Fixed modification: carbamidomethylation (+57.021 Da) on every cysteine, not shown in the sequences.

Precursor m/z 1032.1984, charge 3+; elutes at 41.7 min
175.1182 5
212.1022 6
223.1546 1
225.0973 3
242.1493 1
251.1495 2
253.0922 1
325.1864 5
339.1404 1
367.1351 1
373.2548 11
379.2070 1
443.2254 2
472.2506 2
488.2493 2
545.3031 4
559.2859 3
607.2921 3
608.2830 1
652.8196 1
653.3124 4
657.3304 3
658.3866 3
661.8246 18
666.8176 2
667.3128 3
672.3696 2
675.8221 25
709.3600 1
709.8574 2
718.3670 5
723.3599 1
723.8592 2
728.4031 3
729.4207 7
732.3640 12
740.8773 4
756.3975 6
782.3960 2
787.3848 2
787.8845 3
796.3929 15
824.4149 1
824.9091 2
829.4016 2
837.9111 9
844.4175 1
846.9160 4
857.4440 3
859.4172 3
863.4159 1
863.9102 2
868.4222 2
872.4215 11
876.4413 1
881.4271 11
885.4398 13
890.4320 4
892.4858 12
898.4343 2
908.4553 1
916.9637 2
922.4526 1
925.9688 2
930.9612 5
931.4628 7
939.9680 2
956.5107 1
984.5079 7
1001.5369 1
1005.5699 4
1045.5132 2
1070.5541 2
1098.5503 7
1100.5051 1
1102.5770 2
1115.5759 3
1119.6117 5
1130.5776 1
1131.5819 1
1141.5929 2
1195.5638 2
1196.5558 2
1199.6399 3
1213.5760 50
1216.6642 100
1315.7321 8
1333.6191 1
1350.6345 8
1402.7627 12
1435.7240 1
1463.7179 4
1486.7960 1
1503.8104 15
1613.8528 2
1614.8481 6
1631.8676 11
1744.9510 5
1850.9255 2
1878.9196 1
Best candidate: ISDRGQVEVNDHLQTSVPNIYAIGDVVR
Est. probability: 0.99
Modifications: none; Elemental formula: C133H216N40O45; Calculated monoisotopic mass: 3093.5843 Da; Bonds covered: 21 of 27; Residues whose order the peaks leave open: I1-R4, G5-Q6, G24-D25
Peaks accounted for: 175.12 = y1+ +R; 373.25 = y3+ +VV; 545.30 = y5+ +GD; 658.39 = y6+ +I; 729.42 = y7+ +A; 892.49 = y8+ +Y; 1005.57 = y9+ +I; 1119.61 = y10+ +N; 1216.66 = y11+ +P; 1315.73 = y12+ +V; 1402.76 = y13+ +S; 1503.81 = y14+ +T; 1631.87 = y15+ +Q; 1744.95 = y16+ +L; 472.25 = b4+; 657.33 = b6+ +GQ; 756.40 = b7+ +V; 885.44 = b8+ +E; 443.23 = b8++; 984.51 = b9+ +V; 1098.55 = b10+ +N; 1213.58 = b11+ +D; 607.29 = b11++; 1350.63 = b12+ +H; 675.82 = b12++; 1463.72 = b13+ +L; 732.36 = b13++; 796.39 = b14++ +Q; 846.92 = b15++ +T; 890.43 = b16++ +S; 1878.92 = b17+ +V; 939.97 = b17++; 1045.51 = b19++ +PN; 1102.58 = y10-NH3+; 1199.64 = y11-NH3+; 1486.80 = y14-NH3+; 1613.85 = y15-H2O+; 1614.85 = y15-NH3+; 1195.56 = b11-H2O+; 1196.56 = b11-NH3+; 1333.62 = b12-NH3+; 666.82 = b12-H2O++; 667.31 = b12-NH3++; 723.36 = b13-H2O++; 787.38 = b14-H2O++; 787.88 = b14-NH3++; 837.91 = b15-H2O++; 881.43 = b16-H2O++; 930.96 = b17-H2O++; 728.40 = a7+; 857.44 = a8+; 956.51 = a9+; 1070.55 = a10+; 1435.72 = a13+; 1850.93 = a17+; 212.10 = internal PN; 223.15 = internal HL-CO; 225.10 = internal DH-CO; 242.15 = internal LQ; 251.15 = internal HL; 253.09 = internal DH; 325.19 = internal PNI; 367.14 = internal NDH; 379.21 = internal HLQ; 488.25 = internal PNIY; 559.29 = internal PNIYA; 672.37 = internal PNIYAI; 723.86 = b13-H2O++ isotope; 931.46 = b17-H2O++ isotope

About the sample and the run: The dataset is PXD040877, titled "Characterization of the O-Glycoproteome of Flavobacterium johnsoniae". Species of origin: Flavobacterium johnsoniae UW101. Experimental condition: strain: UW101; extract: SDS-PAGE gel bands, trypsin digest. The digestion used trypsin. The peptides were measured on Orbitrap Fusion Lumos.